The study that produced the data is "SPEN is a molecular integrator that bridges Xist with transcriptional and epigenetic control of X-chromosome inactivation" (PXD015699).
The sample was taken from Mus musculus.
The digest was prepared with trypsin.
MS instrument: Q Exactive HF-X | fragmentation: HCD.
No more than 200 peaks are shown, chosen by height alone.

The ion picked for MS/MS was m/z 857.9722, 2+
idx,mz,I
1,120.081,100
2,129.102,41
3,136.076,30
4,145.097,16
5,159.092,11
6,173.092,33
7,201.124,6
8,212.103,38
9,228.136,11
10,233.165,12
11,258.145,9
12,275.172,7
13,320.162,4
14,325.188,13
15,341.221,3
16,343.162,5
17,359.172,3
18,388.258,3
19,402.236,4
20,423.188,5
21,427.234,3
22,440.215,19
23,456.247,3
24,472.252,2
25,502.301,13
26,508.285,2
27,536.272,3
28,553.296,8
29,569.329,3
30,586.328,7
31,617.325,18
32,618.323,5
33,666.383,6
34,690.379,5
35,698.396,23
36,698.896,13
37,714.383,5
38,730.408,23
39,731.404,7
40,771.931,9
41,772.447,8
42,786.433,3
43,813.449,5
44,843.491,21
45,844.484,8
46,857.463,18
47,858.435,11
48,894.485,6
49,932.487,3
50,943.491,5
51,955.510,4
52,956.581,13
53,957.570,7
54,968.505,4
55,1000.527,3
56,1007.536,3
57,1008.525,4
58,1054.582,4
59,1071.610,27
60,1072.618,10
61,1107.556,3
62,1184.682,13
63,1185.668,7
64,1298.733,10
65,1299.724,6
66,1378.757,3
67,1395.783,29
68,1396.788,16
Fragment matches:
F immonium 120.081
y1-H2O 129.102
a2 145.097
b2 173.092
internal-PN 212.103
internal-NL 228.136
y2-NH3 258.145
y2 275.172
b3 320.162
internal-PNL 325.188
internal-NLD 343.162
internal-FPN 359.172
y3 388.258
internal-PNLD 440.215
internal-NLDL 456.247
y4 502.301
internal-PNLDL 553.296
y5 617.325
y5 13C 618.323
internal-PNLDLL 666.383
y12++ 698.396
y12++ 13C 698.896
y6 730.408
y13++ 771.931
y7 843.491
y8 956.581
b9-NH3 968.505
y9-NH3 1054.582
y9 1071.610
y9 13C 1072.618
y10 1184.682
y11 1298.733
y12-NH3 1378.757
y12 1395.783
y12 13C 1396.788
Match: TAFPNLDLLLDNLQK (confidence 0.99)
Mods: none | Elemental formula: C78H127N19O24 | Share of listed intensity explained: 73% | Bond coverage: 12 of 14 | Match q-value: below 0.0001 | Protein match: Zinc finger and BTB domain containing 40 (Zbtb40, Q6PCS8) | Protein positions: 421-435 | Organism: Mus musculus | Precursor neutral mass: 1713.930 Da